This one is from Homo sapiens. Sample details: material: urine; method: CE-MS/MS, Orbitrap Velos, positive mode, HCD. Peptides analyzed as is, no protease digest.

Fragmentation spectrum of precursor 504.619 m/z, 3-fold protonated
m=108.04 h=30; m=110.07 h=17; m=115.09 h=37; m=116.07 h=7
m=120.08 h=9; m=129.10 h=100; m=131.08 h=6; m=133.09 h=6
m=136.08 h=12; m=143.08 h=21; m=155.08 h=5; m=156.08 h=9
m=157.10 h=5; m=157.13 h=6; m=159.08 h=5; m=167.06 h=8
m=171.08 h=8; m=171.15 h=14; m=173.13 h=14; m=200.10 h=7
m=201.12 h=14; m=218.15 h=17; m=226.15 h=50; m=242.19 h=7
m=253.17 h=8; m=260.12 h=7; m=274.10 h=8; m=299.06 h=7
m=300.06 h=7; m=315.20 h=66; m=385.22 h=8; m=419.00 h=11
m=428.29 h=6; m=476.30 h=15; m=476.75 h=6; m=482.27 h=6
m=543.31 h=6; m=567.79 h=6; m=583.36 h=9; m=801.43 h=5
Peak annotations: {"a2": 115.09, "b2": 143.08, "y2-NH3": 201.12, "y2": 218.15, "int(DSA)": 274.10, "y3": 315.20, "y4": 428.29, "b10-NH3²⁺": 476.75, "y5": 543.31, "b6": 583.36}
Match: AALKAQLDSADIPKA
Confidence: fairly high, 90%
Modified residues: none; Formula: C66H114N18O22; Explained intensity: 32%; Bond coverage: 6 of 14; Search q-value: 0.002; Protein match: Peptidase inhibitor 15 (PI15, O43692); Species: Homo sapiens